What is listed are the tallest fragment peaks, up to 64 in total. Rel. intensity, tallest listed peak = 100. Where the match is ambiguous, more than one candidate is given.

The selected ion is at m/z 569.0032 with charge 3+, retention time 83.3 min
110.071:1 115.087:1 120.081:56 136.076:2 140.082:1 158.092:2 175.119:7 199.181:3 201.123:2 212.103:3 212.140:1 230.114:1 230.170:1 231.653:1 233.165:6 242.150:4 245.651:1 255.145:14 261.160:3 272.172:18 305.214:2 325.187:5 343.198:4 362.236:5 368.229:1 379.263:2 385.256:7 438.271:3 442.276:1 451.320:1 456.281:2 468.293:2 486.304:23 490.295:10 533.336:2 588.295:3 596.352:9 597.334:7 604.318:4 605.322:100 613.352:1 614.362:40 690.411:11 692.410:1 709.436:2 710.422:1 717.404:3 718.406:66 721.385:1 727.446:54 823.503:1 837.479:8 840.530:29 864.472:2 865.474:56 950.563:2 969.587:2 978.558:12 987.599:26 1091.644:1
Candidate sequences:
1) (tmtpro)-GQDIFIIQTIPR - confident
Modifications: a TMTpro tag on the N-terminus; Precursor error: -1.0 ppm; Bonds covered: 11 of 11; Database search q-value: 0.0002; From protein: Phosphoribosyl pyrophosphate synthase-associated protein 1 (Prpsap1, Q63468); Protein positions: 57-68; Observed mass: 1703.988 Da; Residues the ladder does not order: none
Fragment annotation:
- 605.322: b3
- 718.406: b4
- 865.474: b5
- 120.081: F immonium
- 727.446: y6
- 614.362: y5
- 840.530: y7
- 987.599: y8
- 486.304: y4
- 272.172: y2
- 255.145: y2-NH3
- 978.558: b6
- 690.411: a4
- 490.295: b2
- 596.352: y5-H2O
- 837.479: a5
- 175.119: y1
- 385.256: y3
- 597.334: y5-NH3
- 233.165: int IF-CO
- 325.187: int IQT-H2O
- 362.236: b1
- 242.150: int IQ
- 343.198: int IQT
- 588.295: b3-NH3
- 261.160: int IF
- 212.103: int QT-H2O
- 709.436: y6-H2O
- 950.563: a6
- 305.214: whole tag
- 158.092: y1-NH3
- 456.281: int IIQT
- 969.587: y8-H2O
- 468.293: y4-H2O
- 230.114: int QT
- 710.422: y6-NH3
- 823.503: y7-NH3
- 1091.644: b7
- 368.229: y3-NH3

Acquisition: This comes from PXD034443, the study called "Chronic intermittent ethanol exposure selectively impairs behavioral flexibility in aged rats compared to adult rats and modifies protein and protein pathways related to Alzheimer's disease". The sample comes from Rattus norvegicus. The sample: material: hippocampus; time: aged (70 weeks old at start); tmt mix: ethanol gavage and water gavage rats; fraction: 9. Enzyme used for proteolysis: trypsin. Tandem mass spectra were obtained on Q Exactive HF.